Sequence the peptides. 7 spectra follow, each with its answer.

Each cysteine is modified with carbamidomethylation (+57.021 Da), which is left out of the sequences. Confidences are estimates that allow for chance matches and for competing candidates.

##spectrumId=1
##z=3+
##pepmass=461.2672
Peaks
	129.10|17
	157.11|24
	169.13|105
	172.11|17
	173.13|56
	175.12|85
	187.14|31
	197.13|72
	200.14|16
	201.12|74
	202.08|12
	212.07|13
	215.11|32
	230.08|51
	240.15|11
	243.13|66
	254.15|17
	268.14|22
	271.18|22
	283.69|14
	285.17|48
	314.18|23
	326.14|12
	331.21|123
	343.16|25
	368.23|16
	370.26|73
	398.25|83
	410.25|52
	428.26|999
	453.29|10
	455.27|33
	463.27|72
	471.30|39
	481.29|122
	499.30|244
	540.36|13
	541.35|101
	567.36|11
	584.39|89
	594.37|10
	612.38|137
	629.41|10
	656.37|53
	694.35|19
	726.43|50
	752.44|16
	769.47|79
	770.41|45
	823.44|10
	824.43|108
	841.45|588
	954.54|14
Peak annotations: 175.12 [y1]; 331.21 [y3]; 428.26 [y4]; 541.35 [y5]; 271.18 [y5^2+]; 656.37 [y6]; 770.41 [y7]; 285.17 [b2]; 398.25 [b3]; 499.30 [b4]; 612.38 [b5]; 726.43 [b6]; 841.45 [b7]; 954.54 [b8]; 157.11 [y1-H2O]; 215.11 [y2-NH3]; 314.18 [y3-NH3]; 410.25 [y4-H2O]; 268.14 [b2-NH3]; 481.29 [b4-H2O]; 594.37 [b5-H2O]; 823.44 [b7-H2O]; 824.43 [b7-NH3]; 370.26 [a3]; 471.30 [a4]; 584.39 [a5]; 169.13 [internal PV-CO]; 197.13 [internal PV]; 202.08 [internal ND-CO]; 230.08 [internal ND]; 254.15 [internal PVG]; 343.16 [internal IND]
Candidate: RQITINDLPVGR
Confidence: 0.99
Not ruled out: -

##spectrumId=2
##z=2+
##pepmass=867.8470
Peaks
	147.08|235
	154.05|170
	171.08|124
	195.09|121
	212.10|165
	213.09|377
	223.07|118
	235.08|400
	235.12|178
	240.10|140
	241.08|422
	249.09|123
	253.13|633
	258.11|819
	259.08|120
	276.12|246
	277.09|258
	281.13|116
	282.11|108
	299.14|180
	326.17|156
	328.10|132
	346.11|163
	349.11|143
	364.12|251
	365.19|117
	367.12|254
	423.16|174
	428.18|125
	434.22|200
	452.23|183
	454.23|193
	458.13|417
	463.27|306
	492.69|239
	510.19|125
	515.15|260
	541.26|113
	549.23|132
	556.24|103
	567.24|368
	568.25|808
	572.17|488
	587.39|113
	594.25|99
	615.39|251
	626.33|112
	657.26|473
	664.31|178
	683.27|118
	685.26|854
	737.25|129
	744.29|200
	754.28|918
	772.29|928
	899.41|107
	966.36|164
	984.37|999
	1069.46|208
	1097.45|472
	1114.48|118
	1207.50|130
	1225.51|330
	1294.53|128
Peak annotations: 147.08 [y1]; 276.12 [y2]; 423.16 [y3]; 510.19 [y4]; 458.13 [b3]; 515.15 [b4]; 572.17 [b5]; 685.26 [b6]; 772.29 [b7]; 984.37 [b9]; 492.69 [b9^2+]; 1097.45 [b10]; 549.23 [b10^2+]; 1225.51 [b11]; 258.11 [y2-H2O]; 899.41 [y8-CH4SO]; 754.28 [b7-H2O]; 966.36 [b9-H2O]; 1207.50 [b11-H2O]; 1294.53 [b12-H2O]; 657.26 [a6]; 744.29 [a7]; 1069.46 [a10]; 195.09 [internal HG]; 213.09 [internal PD]; 235.08 [internal SM(ox)]; 249.09 [internal M(ox)E-CO]; 259.08 [internal M(ox)E-H2O]; 277.09 [internal M(ox)E]; 326.17 [internal PDL]; 346.11 [internal SM(ox)E-H2O]; 364.12 [internal SM(ox)E]; 365.19 [internal HGGL]; 454.23 [internal PDLQ]; 541.26 [internal PDLQS]
Candidate: CCHGGLSPDLQSM(ox)EQ
Confidence: 0.99
Not ruled out: -

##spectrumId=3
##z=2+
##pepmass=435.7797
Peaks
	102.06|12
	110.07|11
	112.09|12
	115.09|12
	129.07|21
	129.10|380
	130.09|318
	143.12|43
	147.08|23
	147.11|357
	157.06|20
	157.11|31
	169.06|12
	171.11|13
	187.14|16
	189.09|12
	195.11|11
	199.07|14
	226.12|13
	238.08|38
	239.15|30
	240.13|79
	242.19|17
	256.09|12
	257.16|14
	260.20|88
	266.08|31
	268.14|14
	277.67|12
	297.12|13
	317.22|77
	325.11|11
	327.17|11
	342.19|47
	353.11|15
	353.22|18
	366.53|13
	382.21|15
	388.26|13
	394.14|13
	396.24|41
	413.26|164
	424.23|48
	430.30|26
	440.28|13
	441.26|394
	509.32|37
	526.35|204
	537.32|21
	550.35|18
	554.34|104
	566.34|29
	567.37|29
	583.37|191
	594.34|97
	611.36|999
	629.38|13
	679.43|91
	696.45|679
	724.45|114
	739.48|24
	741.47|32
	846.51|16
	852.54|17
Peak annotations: 147.11 [y1]; 260.20 [y2]; 317.22 [y3]; 430.30 [y4]; 342.19 [b3]; 441.26 [b4]; 554.34 [b5]; 277.67 [b5^2+]; 611.36 [b6]; 724.45 [b7]; 129.10 [y1-H2O]; 130.09 [y1-NH3]; 242.19 [y2-H2O]; 268.14 [b2-NH3]; 424.23 [b4-NH3]; 537.32 [b5-NH3]; 594.34 [b6-NH3]; 413.26 [a4]; 526.35 [a5]; 583.37 [a6]; 696.45 [a7]; 143.12 [internal IG-CO]; 171.11 [internal IG]; 112.09 [R-NH3 immonium]
Candidate: RQGVIGIK
Confidence: 0.99
Not ruled out: -

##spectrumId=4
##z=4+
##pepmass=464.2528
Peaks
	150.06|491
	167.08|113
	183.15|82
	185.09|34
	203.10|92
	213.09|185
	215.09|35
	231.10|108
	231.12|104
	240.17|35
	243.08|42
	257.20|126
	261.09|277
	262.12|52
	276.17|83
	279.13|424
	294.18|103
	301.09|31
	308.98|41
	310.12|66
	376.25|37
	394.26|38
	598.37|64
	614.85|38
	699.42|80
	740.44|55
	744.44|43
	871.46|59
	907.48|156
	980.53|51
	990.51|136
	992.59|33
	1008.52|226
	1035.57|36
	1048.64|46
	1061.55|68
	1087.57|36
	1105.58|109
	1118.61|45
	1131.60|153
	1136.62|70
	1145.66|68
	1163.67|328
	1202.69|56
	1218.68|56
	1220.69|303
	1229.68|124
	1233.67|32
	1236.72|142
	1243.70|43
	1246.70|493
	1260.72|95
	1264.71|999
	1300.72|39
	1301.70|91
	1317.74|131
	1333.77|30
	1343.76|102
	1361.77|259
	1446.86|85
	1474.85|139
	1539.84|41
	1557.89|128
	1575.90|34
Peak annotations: 150.06 [y1]; 257.20 [b2]; 394.26 [b3]; 1048.64 [b9]; 1163.67 [b10]; 1264.71 [b11]; 1361.77 [b12]; 1474.85 [b13]; 1575.90 [b14]; 261.09 [y2-H2O]; 240.17 [b2-NH3]; 376.25 [b3-H2O]; 1145.66 [b10-H2O]; 1246.70 [b11-H2O]; 1343.76 [b12-H2O]; 1557.89 [b14-H2O]; 1236.72 [a11]; 1333.77 [a12]; 1446.86 [a13]; 203.10 [internal TE-CO]; 213.09 [internal TE-H2O]; 231.10 [internal TE]; 310.12 [internal HGD]
Candidate: KKHGDKRVVDTPITEM
Confidence: 0.99
Not ruled out: -

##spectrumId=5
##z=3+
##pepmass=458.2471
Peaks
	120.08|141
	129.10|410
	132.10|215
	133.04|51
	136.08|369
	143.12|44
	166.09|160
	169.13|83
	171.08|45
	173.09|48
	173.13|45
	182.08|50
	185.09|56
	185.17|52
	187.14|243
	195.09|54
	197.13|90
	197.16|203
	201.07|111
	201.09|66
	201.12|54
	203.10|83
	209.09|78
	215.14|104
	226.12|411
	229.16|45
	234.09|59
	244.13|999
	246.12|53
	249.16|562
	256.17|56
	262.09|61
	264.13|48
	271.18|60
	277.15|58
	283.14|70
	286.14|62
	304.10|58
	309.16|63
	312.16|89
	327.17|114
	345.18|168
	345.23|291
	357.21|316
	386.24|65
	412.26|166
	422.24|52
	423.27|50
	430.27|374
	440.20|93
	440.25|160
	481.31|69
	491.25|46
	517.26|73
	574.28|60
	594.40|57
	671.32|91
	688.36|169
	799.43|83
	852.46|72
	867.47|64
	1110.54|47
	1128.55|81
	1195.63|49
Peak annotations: 132.10 [y1]; 262.09 [b2]; 517.26 [b4]; 574.28 [b5]; 799.43 [b7]; 1128.55 [b10]; 327.17 [b6-H2O^2+]; 852.46 [b8-H2O]; 491.25 [b9-H2O^2+]; 1110.54 [b10-H2O]; 133.04 [a1]; 234.09 [a2]
Candidate: CTVRGPKAEEIL
Confidence: 0.90
Not ruled out: -

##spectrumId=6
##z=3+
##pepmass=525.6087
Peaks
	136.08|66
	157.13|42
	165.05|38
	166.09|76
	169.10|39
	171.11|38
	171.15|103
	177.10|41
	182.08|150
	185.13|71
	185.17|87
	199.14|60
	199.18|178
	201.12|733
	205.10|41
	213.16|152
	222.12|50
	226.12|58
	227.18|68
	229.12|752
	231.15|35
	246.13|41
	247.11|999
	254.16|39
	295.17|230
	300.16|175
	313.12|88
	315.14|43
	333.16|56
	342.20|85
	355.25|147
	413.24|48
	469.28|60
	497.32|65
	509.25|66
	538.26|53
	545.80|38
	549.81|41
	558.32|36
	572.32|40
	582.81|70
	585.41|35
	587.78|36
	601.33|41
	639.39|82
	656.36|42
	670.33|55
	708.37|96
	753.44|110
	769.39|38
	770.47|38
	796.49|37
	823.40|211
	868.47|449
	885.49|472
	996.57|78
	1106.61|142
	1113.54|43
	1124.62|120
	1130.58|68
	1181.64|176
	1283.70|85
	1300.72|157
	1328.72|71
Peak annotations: 247.11 [y2]; 199.14 [b2]; 355.25 [b3]; 639.39 [b7]; 753.44 [b8]; 868.47 [b9]; 996.57 [b10]; 1124.62 [b11]; 1181.64 [b12]; 1328.72 [b13]; 1106.61 [b11-H2O]; 582.81 [b12-NH3^2+]; 171.15 [a2]; 1300.72 [a13]; 333.16 [internal QGF]
Candidate: VVRIGGGNDKQGFPM
Confidence: 0.99
Not ruled out: -

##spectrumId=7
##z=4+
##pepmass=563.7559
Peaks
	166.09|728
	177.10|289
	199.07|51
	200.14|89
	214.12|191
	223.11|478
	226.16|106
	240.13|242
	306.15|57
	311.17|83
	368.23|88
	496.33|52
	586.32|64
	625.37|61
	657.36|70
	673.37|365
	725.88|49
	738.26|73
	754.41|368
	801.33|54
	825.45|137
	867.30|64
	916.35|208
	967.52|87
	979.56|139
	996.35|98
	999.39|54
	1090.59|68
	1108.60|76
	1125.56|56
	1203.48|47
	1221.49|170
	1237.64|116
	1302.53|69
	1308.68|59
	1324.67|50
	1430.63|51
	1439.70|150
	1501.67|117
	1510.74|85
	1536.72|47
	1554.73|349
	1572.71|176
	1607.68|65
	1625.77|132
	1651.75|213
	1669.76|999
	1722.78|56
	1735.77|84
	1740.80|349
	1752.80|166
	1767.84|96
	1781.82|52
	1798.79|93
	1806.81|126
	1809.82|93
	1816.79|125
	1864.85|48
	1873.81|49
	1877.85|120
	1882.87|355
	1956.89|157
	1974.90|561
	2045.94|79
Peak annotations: 166.09 [y1]; 223.11 [y2]; 214.12 [b3]; 311.17 [b4]; 967.52 [b10]; 725.88 [b14^2+]; 1767.84 [b17]; 1882.87 [b18]; 306.15 [y3-CH4SO]; 738.26 [y7-CH4SO]; 867.30 [y8-CH4SO]; 996.35 [y9-CH4SO]; 1221.49 [y11-CH4SO]; 1607.68 [y14-CH4SO]; 1735.77 [y15-CH4SO]; 1806.81 [y16-CH4SO]; 1877.85 [y17-CH4SO]; 1974.90 [y18-CH4SO]; 2045.94 [y19-CH4SO]; 1864.85 [b18-H2O]; 240.13 [internal AAP]; 368.23 [internal PAAK]; 496.33 [internal PAAKK]; 625.37 [internal PAAKKE]
Candidate: AAAPAAKKEEPKEESDDDM(ox)GF
Confidence: 0.90
Not ruled out: -

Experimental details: Organism of origin: Caenorhabditis elegans. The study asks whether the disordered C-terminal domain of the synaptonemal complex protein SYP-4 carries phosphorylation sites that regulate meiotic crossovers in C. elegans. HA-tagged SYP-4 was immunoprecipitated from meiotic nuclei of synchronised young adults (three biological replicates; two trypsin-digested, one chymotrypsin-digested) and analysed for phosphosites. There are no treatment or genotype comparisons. The digesting enzyme was chymotrypsin.